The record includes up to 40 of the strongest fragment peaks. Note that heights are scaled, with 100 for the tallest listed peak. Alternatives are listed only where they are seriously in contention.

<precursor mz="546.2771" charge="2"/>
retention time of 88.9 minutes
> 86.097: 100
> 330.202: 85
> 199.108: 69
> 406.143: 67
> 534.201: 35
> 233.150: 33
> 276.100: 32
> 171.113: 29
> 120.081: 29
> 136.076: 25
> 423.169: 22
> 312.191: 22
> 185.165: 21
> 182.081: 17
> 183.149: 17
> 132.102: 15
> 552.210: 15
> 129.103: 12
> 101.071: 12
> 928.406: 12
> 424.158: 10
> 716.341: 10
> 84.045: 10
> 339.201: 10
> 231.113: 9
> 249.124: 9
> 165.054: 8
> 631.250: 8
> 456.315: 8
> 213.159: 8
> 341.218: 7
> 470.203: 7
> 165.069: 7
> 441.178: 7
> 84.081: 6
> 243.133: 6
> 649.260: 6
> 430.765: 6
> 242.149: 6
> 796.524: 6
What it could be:
1. EFM[+15.9949]QPIPTI (99%)
Modifications: oxidation on M3
Error: +2.5 ppm
Explained intensity: 75%
Source protein: E3 ubiquitin-protein ligase TRIM23 (TRIM23, P36406)
Residues: 428-436
Protein's organism: Homo sapiens
Precursor neutral mass: 1090.540 Da
Residues the ladder does not order: E1-M3
Annotation: Imm-L/I at 86.097 | y3 at 330.202 | internal-PT at 199.108 | b3-H2O at 406.143 | b4-H2O at 534.201 | y2 at 233.150 | internal-M[+15.9949]Q at 276.100 | internal-PT-CO at 171.113 | Imm-F at 120.081 | internal-FM[+15.9949]Q at 423.169 | y3-H2O at 312.191 | y1 at 132.102 | b4 at 552.210 | Imm-Q at 101.071 | b3 at 424.158 | Imm-E-H2O at 84.045 | internal-QPI at 339.201 | a2 at 249.124 | b5-H2O at 631.250 | b5 at 649.260

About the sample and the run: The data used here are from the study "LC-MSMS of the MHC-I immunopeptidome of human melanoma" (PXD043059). The biological material was derived from Homo sapiens. Sample conditions: extract: MHC class I immunoprecipitated peptides. Note that the peptides were measured with no protease digestion. Instrument used: orbitrap.